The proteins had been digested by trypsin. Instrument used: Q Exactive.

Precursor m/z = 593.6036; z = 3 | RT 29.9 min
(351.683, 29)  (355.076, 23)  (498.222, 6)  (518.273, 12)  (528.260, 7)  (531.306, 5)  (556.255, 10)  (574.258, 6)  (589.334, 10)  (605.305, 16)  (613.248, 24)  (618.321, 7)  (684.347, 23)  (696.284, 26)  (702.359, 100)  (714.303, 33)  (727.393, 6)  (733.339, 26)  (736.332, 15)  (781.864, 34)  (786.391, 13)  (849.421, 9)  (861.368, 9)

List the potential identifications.
ESPPSESDTFPSSFHK
Reliability: 99%
Next best: nothing close

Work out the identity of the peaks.
y6 at 702.359; y14 2+ at 781.864; b7 at 714.303; y6 2+ at 351.683; y13 2+ at 733.339; b7-H2O at 696.284; internal-PPSESD at 613.248; y6-H2O at 684.347; y5 at 605.305; y4 at 518.273; internal-PSSFH at 556.255; y7 at 849.421; b5 at 498.222

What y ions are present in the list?
y4, y5, y6, y7, y13 and y14.